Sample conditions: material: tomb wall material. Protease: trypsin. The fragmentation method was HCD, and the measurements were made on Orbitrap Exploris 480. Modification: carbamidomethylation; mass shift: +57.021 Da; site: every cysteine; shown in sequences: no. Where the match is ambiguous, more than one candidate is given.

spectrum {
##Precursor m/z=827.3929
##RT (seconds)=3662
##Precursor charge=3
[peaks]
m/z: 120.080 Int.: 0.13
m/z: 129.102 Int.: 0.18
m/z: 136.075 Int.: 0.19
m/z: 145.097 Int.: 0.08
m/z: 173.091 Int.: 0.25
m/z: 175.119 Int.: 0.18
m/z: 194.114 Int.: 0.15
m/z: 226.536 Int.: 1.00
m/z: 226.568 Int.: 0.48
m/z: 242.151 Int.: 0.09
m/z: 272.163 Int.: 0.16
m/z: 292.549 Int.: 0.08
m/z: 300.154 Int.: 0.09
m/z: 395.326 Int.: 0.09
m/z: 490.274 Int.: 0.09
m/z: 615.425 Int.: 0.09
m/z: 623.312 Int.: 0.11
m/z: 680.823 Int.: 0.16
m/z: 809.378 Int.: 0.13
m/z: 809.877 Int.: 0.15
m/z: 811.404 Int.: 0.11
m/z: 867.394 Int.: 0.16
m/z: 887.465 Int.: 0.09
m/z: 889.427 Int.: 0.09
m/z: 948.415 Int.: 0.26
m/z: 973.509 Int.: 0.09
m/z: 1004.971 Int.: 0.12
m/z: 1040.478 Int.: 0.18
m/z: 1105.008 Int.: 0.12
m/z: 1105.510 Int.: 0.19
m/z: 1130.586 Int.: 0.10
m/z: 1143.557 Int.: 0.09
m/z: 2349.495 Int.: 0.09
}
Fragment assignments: 175.12 -> y1 +R | 1130.59 -> y11 | 623.31 -> y12++ +D | 680.82 -> y13++ +D | 809.38 -> y16++ +AAD | 948.42 -> y18++ +YD | 1004.97 -> y19++ +L | 1040.48 -> y20++ +A | 1105.01 -> y21++ +E | 173.09 -> b2 +TA | 272.16 -> b3 +V | 145.10 -> a2 | 300.15 -> int AVE | 136.08 -> imm(Y) | 809.88 -> y16++ iso1 | 1105.51 -> y21++ iso1
Sequence: TAVEALYDAADDDSATGGPDLTRR
Certainty: good, 90%
Also possible: none
Modifications: none
Formula: C102H162N30O42
Calculated monoisotopic mass: 2479.1463 Da
Precursor mass error: +4.3 ppm
Matched intensity: 45%
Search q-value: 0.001
Measured neutral mass: 2479.157 Da
Residues whose order the peaks leave open: T1-A2, Y7-D8, A9-D11, S14-R23